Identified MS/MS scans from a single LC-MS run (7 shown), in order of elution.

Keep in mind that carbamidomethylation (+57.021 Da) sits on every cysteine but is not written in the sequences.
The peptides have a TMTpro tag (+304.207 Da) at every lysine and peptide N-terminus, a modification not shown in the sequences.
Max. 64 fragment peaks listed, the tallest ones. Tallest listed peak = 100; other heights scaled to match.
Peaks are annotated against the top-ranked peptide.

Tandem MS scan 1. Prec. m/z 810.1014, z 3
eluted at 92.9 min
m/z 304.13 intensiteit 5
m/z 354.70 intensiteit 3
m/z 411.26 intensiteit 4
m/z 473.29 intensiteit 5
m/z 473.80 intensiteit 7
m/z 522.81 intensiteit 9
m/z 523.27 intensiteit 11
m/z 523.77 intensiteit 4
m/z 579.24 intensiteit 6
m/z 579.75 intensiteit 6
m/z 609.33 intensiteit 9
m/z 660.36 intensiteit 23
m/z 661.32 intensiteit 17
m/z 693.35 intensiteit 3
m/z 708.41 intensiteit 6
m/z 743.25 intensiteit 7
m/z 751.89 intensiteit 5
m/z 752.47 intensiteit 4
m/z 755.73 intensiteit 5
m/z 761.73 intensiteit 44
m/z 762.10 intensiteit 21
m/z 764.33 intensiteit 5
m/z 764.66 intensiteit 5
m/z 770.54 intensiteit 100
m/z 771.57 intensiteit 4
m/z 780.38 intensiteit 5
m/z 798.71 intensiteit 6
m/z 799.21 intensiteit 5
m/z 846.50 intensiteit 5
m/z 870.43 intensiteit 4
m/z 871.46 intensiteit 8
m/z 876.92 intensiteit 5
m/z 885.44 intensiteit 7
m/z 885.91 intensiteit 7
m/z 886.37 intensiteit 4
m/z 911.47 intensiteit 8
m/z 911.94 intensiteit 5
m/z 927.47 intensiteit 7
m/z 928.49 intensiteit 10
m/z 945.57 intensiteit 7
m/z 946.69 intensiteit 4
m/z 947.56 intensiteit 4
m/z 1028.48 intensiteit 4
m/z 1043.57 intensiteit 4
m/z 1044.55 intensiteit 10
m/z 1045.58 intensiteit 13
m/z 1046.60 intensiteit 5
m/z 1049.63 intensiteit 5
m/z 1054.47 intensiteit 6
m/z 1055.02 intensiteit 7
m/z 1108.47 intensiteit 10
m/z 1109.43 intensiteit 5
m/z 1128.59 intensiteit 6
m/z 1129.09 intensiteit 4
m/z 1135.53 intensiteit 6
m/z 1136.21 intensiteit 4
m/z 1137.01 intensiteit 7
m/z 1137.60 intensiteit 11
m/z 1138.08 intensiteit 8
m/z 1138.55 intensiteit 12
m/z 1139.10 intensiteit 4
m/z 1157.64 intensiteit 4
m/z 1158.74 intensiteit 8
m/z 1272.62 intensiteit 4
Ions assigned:
304.13: y2
523.27: b7++
660.36: y6
846.50: b5
870.43: y8
927.47: y9
928.49: b6-NH3
945.57: b6
946.69: b6 M+1
1044.55: b7
1138.55: y11-H2O
1157.64: b8
1272.62: b9
What it could be: {"LEIADVVIDNDGPIDGLAER": 0.90}
Modified residues: only the fixed ones
Elemental formula: C99[13C]7H175N25[15N]2O37
Neutral mass: 2427.282 Da

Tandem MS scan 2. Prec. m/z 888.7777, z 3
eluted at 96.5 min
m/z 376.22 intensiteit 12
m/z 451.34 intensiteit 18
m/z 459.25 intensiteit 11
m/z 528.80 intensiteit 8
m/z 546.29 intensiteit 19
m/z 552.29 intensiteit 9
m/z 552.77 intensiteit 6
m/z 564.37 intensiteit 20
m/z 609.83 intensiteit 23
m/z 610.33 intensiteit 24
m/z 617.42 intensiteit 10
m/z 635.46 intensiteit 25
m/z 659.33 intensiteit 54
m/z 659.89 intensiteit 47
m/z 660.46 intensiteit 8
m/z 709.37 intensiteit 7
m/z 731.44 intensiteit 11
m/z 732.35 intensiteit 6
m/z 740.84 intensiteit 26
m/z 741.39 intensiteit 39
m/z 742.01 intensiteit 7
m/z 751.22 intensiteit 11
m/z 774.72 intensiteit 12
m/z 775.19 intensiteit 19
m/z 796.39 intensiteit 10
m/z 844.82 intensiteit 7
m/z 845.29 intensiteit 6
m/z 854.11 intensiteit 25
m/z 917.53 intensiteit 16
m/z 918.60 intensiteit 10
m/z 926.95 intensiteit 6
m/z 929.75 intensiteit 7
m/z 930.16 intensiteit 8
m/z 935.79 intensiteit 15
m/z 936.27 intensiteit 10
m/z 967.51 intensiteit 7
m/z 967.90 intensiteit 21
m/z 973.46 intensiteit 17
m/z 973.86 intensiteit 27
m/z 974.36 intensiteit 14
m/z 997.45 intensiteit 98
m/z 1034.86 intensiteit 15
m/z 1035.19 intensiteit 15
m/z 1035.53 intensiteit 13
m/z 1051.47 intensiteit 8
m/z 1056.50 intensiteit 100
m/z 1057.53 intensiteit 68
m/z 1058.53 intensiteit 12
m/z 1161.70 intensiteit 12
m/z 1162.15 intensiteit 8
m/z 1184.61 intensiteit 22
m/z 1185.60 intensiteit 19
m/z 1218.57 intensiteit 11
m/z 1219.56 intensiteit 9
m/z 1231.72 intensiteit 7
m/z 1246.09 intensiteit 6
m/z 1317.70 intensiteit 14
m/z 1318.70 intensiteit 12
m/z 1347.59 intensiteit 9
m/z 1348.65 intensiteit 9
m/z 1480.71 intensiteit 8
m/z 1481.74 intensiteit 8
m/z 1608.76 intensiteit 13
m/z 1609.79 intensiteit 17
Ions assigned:
376.22: y3 or b1
528.80: y9++
546.29: y5
617.42: b4
659.33: b9++
709.37: y6
731.44: b5
732.35: b5 M+1
740.84: b10++
796.39: y7
917.53: b6
918.60: b6 M+1
967.90: y15++
1056.50: y9
1057.53: y9 M+1
1184.61: y10
1185.60: y10 M+1
1218.57: b8
1219.56: b8 M+1
1246.09: b19++
1317.70: b9
1318.70: b9 M+1
1347.59: y11
1480.71: b10
1481.74: b10 M+1
1608.76: b11
What it could be: {"AAGLNWWDVYQPYSYGLNSR": 0.99}
Modified residues: only the fixed ones
Elemental formula: C118[13C]7H175N29[15N]2O34
Neutral mass: 2663.311 Da

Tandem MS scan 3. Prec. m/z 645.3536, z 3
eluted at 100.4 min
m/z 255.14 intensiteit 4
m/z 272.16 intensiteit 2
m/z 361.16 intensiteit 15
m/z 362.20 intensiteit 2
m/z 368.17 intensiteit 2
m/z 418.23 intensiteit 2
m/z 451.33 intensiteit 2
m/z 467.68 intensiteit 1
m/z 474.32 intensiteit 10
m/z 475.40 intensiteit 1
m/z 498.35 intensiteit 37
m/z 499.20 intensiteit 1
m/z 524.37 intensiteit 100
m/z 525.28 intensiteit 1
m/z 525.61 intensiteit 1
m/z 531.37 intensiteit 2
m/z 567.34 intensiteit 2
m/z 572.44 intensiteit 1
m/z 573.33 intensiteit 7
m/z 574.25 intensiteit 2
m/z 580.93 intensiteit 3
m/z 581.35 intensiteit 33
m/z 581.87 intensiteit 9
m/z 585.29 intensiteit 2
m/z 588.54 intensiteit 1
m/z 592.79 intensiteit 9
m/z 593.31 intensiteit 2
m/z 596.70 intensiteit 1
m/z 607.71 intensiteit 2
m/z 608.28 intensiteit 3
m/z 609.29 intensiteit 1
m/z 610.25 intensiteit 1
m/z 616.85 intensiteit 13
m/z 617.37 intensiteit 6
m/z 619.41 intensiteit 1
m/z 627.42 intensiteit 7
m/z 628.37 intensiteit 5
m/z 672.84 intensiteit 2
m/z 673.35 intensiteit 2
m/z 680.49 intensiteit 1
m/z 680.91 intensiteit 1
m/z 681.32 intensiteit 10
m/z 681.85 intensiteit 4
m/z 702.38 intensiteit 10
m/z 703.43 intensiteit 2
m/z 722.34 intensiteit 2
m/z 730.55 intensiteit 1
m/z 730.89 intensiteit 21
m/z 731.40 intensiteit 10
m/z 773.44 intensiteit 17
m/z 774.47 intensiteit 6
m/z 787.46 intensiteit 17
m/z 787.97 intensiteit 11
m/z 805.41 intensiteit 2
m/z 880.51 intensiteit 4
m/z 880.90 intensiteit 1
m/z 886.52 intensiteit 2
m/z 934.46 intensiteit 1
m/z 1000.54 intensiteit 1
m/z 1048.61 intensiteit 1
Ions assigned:
361.16: y2
362.20: y2 M+1
418.23: b1
474.32: y3
475.40: y3 M+1
524.37: b7++
531.37: b2
573.33: y4
574.25: y4 M+1
581.35: b8++
616.85: b9++
627.42: b4-H2O
681.32: b10++
702.38: y5
703.43: y5 M+1
730.89: b11++
773.44: y6
774.47: y6 M+1
787.46: b5-H2O or b12++
880.51: b13++
886.52: y7
What it could be: {"LLGGCENLAEVLWR": 0.99}
Modified residues: only the fixed ones
Elemental formula: C80[13C]7H141N21[15N]2O24S
Neutral mass: 1933.039 Da

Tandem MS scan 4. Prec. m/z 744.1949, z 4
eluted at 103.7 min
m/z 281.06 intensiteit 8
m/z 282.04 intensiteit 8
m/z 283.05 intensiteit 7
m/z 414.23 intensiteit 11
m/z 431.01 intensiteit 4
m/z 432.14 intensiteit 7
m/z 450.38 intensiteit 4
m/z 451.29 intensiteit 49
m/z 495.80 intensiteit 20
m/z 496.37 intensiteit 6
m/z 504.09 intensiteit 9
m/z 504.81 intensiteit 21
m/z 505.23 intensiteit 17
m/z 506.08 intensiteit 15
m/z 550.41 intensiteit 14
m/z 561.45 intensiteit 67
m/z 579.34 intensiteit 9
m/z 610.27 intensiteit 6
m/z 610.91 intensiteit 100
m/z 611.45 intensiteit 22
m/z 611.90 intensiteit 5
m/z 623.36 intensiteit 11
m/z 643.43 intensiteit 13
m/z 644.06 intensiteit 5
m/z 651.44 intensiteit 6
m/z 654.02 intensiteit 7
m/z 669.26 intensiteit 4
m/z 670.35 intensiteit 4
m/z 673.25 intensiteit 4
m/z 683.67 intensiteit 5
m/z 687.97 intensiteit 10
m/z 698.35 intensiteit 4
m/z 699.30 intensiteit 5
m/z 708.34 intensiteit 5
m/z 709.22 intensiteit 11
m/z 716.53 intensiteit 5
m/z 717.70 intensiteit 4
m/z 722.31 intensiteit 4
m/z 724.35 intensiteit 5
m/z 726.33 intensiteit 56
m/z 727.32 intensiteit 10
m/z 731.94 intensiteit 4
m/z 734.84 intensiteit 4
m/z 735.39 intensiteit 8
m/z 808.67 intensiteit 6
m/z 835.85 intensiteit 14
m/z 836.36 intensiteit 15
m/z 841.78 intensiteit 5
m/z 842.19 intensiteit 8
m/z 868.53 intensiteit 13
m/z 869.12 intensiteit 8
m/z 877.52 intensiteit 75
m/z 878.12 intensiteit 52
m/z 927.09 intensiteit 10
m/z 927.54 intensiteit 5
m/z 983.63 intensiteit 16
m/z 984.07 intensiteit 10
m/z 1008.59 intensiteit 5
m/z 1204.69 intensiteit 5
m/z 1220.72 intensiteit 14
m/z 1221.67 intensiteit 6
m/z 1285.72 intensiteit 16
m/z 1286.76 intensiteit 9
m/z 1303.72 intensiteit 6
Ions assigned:
451.29: y1
504.81: b7++
550.41: y2
561.45: b8++
610.91: b9++
651.44: y3
722.31: y4
868.53: y15-H2O++
877.52: y15++
927.09: y16++
983.63: y17++
1008.59: b7
1220.72: b9
1221.67: b9 M+1
What it could be: {"GALFDTVIVPPNQAAILGIGATVK": 0.90}
Modified residues: only the fixed ones
Elemental formula: C125[13C]14H231N29[15N]4O37
Neutral mass: 2972.750 Da

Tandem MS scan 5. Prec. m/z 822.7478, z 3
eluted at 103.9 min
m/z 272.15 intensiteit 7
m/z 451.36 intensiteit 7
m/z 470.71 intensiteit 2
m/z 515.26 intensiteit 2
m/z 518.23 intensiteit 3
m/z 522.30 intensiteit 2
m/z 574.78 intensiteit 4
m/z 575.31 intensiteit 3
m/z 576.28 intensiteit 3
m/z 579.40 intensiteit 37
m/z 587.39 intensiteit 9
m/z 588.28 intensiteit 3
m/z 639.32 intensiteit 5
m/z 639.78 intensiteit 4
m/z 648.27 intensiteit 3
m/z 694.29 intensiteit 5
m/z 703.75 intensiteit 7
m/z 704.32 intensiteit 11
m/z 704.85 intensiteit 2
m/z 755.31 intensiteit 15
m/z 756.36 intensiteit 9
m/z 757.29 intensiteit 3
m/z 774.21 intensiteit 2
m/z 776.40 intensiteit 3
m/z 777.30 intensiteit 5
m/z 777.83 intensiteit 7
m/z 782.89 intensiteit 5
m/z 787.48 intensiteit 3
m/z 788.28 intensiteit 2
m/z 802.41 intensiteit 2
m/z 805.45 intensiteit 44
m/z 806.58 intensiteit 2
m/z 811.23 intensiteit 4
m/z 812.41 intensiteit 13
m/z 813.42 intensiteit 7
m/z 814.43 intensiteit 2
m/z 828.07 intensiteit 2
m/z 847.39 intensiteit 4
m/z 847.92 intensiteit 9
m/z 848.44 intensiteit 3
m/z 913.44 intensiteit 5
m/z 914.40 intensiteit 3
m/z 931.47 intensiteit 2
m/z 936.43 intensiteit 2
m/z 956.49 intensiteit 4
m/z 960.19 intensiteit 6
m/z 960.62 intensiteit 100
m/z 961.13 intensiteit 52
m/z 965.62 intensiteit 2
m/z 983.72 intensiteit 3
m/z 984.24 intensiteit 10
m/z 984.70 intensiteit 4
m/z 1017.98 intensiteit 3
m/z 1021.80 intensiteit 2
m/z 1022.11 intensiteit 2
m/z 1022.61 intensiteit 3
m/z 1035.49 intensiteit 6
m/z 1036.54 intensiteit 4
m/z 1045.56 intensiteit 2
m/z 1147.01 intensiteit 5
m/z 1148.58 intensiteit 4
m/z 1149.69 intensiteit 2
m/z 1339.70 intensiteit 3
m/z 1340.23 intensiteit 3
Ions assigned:
587.39: y5
588.28: y5 M+1
704.32: b9++
755.31: y7
756.36: y7 M+1
776.40: b4
812.41: y8
813.42: y8 M+1
847.39: b12-H2O++
913.44: y9
914.40: y9 M+1
931.47: b14-H2O++
936.43: b5
1035.49: b6
1036.54: b6 M+1
1148.58: b7
1149.69: b7 M+1
What it could be: {"GEVWCVLEEFTGPAPTDVR": 0.90}
Modified residues: only the fixed ones
Elemental formula: C104[13C]7H169N25[15N]2O34S
Neutral mass: 2465.222 Da

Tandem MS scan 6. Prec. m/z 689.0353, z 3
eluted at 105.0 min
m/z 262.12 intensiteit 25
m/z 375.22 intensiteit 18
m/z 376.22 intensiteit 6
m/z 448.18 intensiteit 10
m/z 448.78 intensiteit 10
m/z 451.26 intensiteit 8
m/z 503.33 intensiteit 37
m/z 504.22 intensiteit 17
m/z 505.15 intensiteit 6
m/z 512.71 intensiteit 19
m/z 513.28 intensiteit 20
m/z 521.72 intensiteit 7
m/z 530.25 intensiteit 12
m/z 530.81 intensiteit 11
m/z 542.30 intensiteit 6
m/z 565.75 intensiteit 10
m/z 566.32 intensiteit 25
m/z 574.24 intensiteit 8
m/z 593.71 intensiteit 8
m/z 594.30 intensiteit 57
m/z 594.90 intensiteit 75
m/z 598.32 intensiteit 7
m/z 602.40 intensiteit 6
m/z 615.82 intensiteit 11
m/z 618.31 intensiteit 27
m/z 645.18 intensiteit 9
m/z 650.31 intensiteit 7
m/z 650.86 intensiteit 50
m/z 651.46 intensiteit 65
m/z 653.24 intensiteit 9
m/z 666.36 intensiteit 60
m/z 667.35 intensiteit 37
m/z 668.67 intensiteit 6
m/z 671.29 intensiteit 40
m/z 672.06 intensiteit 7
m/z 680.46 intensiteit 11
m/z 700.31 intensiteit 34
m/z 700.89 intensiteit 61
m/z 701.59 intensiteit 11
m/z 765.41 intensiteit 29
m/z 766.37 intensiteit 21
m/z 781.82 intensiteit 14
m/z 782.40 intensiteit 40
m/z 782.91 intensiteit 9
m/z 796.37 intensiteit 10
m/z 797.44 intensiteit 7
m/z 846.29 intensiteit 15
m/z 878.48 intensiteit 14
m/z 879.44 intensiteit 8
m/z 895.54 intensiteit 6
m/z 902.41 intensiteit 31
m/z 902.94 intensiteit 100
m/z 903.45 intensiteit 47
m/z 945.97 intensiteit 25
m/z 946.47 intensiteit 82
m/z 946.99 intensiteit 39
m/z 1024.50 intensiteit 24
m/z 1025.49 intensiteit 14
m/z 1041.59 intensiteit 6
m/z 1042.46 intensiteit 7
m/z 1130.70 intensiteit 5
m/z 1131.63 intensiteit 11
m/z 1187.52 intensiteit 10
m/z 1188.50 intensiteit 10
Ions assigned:
262.12: y2
375.22: y3
376.22: y3 M+1
448.18: b6++
503.33: y4
504.22: y4 M+1
512.71: b7++
594.30: b8++
650.86: b9++
666.36: y5
700.31: b10++
765.41: y6
782.40: b11++
796.37: b5
846.29: b12++
878.48: y7
879.44: y7 M+1
895.54: b6
902.94: b13++
946.47: b14++
1024.50: b7
1025.49: b7 M+1
1041.59: y8
1187.52: b8
What it could be: {"GVGYDVEYLVYQISR": 0.90}
Modified residues: only the fixed ones
Elemental formula: C89[13C]7H146N20[15N]2O28
Neutral mass: 2064.084 Da

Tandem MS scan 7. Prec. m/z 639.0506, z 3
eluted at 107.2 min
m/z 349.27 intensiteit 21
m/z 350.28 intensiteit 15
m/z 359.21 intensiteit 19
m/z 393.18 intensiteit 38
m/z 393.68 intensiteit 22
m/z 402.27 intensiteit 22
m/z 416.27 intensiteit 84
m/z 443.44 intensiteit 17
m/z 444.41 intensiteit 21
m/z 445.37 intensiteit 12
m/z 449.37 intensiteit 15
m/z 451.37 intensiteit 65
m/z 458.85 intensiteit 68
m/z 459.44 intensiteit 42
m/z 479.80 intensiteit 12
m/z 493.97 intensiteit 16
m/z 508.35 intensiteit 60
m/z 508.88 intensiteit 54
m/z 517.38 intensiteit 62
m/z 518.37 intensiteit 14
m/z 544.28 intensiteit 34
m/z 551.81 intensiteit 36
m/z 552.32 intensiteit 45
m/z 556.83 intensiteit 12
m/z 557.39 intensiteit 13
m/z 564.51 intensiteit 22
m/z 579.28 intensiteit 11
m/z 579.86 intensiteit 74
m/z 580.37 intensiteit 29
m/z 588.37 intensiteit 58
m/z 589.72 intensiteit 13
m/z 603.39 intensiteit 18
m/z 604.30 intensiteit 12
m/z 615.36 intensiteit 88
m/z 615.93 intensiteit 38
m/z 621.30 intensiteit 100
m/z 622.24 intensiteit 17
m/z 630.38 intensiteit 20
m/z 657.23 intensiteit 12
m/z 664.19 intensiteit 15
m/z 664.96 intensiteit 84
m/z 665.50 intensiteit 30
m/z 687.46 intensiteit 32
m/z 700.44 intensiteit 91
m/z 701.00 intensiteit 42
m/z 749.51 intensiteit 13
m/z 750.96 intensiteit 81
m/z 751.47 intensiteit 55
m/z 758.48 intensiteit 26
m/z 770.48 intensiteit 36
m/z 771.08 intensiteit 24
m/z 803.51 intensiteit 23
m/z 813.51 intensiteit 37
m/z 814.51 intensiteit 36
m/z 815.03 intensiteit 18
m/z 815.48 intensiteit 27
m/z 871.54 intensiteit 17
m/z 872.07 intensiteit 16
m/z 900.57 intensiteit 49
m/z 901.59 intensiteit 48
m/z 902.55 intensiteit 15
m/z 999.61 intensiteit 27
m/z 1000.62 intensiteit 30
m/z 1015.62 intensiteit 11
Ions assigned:
402.27: y3-NH3 or b6++
449.37: b2
508.35: b8++
552.32: b9++
556.83: y10++
603.39: y5 or b4
657.23: y12++ or b11++
803.51: b6
813.51: y7
900.57: y8
999.61: y9
1015.62: b8
What it could be: {"GSGPTVIVSPLLALMR": 0.90}
Modified residues: only the fixed ones
Elemental formula: C80[13C]7H152N20[15N]2O23S
Neutral mass: 1914.130 Da

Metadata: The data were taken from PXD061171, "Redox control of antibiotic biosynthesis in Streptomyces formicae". Derived from Streptomyces formicae. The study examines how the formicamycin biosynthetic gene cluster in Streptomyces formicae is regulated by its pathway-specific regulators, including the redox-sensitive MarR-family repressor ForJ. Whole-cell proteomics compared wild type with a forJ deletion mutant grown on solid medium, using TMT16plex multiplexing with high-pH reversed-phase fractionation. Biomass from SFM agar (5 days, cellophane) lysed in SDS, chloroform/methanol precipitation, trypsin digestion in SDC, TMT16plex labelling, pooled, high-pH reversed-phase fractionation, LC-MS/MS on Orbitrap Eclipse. The digestion used trypsin. The instrument was Orbitrap Eclipse, and the fragmentation method was CID. The fragment scans are low resolution (about ±0.5 m/z).